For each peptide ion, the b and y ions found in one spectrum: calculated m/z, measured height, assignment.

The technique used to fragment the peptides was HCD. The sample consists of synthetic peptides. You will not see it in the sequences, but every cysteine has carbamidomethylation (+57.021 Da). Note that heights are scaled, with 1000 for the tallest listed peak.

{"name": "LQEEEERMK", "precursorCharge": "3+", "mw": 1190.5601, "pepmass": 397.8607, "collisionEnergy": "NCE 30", "Mz": [147.113, 242.150, 278.153, 282.152, 346.673, 371.193, 411.195, 434.254, 457.714, 475.716, 500.235, 539.745, 563.297, 692.340, 758.320, 821.382, 950.425], "height": [417, 329, 183, 116, 224, 36, 254, 517, 283, 502, 32, 221, 795, 1000, 79, 745, 167], "ann": ["y1", "b2", "y2", "y4++", "y5++", "b3", "y6++", "y3", "b7++", "y7++", "b4", "y8++", "y4", "y5", "b6", "y6", "y7"]}

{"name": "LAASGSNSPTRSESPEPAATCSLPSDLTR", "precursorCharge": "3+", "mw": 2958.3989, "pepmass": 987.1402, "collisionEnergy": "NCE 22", "Mz": [175.119, 185.128, 256.166, 276.167, 343.198, 344.685, 389.251, 400.219, 487.251, 504.278, 524.758, 575.282, 601.294, 629.805, 673.321, 688.362, 694.846, 721.847, 786.368, 801.446, 807.893, 834.895, 851.409, 870.413, 888.479, 905.932, 956.456, 959.447, 1036.471, 1037.497, 1042.528, 1048.509, 1079.987, 1136.529, 1136.547, 1149.557, 1180.063, 1220.594, 1237.085, 1258.602, 1280.601, 1291.631, 1309.112, 1345.634, 1352.628, 1388.146, 1388.684, 1571.730, 1614.779], "height": [46, 94, 51, 32, 44, 17, 43, 19, 24, 20, 30, 68, 37, 37, 141, 820, 1000, 22, 386, 86, 460, 25, 162, 212, 215, 293, 182, 39, 58, 50, 40, 231, 68, 268, 268, 260, 87, 168, 60, 106, 33, 41, 73, 249, 59, 38, 272, 235, 28], "ann": ["y1", "b2", "b3", "y2", "b4", "y6++", "y3", "b5", "b6", "y4", "y9++", "y10++", "b7", "b13++", "b14++", "y6", "y13++", "b15++", "b16++", "y7", "y15++", "b17++", "y16++", "b18++", "y8", "b19++", "b20++", "y18++", "b21++", "y19++", "b11", "y9", "b22++", "b23++", "y21++", "y10", "y22++", "y11", "y23++", "b13", "y24++", "y12", "y25++", "b14", "y26++", "y27++", "y13", "b16", "y15"]}

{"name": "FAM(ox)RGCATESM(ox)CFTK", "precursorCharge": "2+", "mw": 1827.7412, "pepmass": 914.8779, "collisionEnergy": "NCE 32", "Mz": [147.113, 219.113, 248.160, 366.148, 395.229, 555.260, 564.234, 789.327, 810.339, 1040.429, 1127.461, 1307.506], "height": [679, 236, 1000, 118, 585, 451, 186, 207, 367, 494, 261, 191], "ann": ["y1", "b2", "y2", "b3", "y3", "y4", "b10++", "y6", "b7", "b9", "b10", "y11"]}

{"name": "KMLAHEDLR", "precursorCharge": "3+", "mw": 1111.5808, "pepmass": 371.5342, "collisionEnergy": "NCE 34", "Mz": [175.119, 288.203, 335.169, 370.688, 403.230, 427.230, 444.264, 469.742, 492.750, 532.273, 669.331, 740.369, 853.453], "height": [1000, 571, 583, 354, 219, 213, 50, 20, 132, 448, 192, 274, 39], "ann": ["y1", "y2", "y5++", "y6++", "y3", "y7++", "b4", "b8++", "y8++", "y4", "y5", "y6", "y7"]}